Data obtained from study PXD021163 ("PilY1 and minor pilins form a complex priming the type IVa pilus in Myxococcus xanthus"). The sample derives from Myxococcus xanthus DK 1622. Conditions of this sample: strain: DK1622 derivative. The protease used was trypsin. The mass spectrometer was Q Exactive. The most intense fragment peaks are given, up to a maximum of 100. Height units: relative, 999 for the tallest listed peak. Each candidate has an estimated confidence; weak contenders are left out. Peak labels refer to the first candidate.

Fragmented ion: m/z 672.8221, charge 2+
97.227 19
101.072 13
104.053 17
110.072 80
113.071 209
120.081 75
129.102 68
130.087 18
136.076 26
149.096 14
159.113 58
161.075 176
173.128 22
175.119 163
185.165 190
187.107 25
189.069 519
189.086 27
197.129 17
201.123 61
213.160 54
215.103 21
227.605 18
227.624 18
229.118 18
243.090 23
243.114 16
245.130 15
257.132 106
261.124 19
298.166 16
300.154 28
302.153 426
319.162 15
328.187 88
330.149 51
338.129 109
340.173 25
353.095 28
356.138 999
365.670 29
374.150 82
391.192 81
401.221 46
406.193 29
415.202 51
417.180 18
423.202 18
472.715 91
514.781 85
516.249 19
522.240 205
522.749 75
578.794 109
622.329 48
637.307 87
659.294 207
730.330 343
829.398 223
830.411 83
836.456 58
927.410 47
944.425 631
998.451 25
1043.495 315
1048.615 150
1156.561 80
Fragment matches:
104.053  imm M
110.072  imm H
161.075  a(2)
175.119  y(1)
185.165  LV-CO internal
187.107  VD-CO internal
189.069  b(2)
213.160  LV internal
215.103  VD internal
245.130  ML internal
302.153  b(3)
328.187  LVD internal
338.129  HMS-H2O internal
356.138  HMS internal
365.670  y(6) 2+
391.192  y(3)
401.221  b(4)
415.202  y(7) 2+
423.202  DVAH internal
472.715  y(8) 2+
516.249  b(5)
522.240  y(4)
578.794  y(10) 2+
659.294  y(5)
730.330  y(6)
829.398  y(7)
944.425  y(8)
1043.495  y(9)
Rank 1: GMLVDVAHMSER
Match confidence: very high
Chemical formula: C55H93N17O18S2 | Calculated monoisotopic mass: 1343.6326 Da | Precursor mass error: -2.2 ppm | Matched intensity: 74% | Backbone bonds with an ion: 9 of 11 | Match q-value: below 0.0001 | Protein's organism: Myxococcus xanthus